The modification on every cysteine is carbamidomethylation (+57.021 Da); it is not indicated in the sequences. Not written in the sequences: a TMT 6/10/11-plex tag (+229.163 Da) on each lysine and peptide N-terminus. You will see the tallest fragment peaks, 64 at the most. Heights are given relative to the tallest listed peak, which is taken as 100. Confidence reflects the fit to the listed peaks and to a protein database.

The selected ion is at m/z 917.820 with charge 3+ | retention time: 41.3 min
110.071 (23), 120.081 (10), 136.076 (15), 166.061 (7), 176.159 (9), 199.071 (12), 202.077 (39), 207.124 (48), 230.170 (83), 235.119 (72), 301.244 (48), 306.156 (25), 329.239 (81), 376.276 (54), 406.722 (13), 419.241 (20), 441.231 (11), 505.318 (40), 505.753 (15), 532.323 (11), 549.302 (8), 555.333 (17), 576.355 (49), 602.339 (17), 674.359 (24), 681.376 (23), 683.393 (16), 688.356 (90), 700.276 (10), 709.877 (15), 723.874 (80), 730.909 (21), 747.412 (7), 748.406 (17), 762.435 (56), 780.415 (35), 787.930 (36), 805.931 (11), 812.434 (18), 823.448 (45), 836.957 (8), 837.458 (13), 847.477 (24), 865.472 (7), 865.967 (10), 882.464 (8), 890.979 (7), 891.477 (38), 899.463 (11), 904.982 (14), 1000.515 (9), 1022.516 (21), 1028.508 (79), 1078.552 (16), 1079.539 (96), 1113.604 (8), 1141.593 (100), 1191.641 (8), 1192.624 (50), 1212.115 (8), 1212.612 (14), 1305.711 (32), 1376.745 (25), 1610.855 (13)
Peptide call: VPEQESELPHALLGMQ[+0.9840]WAEK (99%)
Modifications: deamidation on Q16 | Chemical formula: C118[13C]8H197N27[15N]2O37S | Explained intensity: 78% | Neutral mass: 2750.438 Da | Order not fixed by the main ion series: P2-E3, P9-H10
Labelled peaks: 376.276 = y1 | 505.318 = y2 | 576.355 = y3 | 762.435 = y4 | 891.477 = y5 | 1022.516 = y6 | 1079.539 = y7 | 1192.624 = y8 | 1305.711 = y9 | 1376.745 = y10 | 1610.855 = y12 | 805.931 = y12^2+ | 1212.115 = y19^2+ | 329.239 = b1 | 555.333 = b3 | 683.393 = b4 | 812.434 = b5 | 899.463 = b6 | 1028.508 = b7 | 1141.593 = b8 | 688.356 = b10^2+ | 723.874 = b11^2+ | 780.415 = b12^2+ | 836.957 = b13^2+ | 865.472 = b14^2+ | 748.406 = y11-18^2+ | 301.244 = a1 | 1000.515 = a7 | 1113.604 = a8 | 207.124 = int PH-28 | 235.119 = int PH | 306.156 = int PHA | 419.241 = int LPHA | 532.323 = int PHALL | 700.276 = int PEQESE | 110.071 = immonium H | 230.170 = cleaved tag | 837.458 = b13^2+ isotope | 865.967 = b14^2+ isotope | 1212.612 = y19^2+ isotope

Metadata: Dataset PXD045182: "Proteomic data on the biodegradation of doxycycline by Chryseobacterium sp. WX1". This one is from Chryseobacterium sp. P567. Experimental condition: strain: WX1; material: cells; time: 24 h; medium: doxycycline degradation medium. The enzyme used for digestion was trypsin. Recorded with HCD fragmentation (instrument: Orbitrap Exploris 480).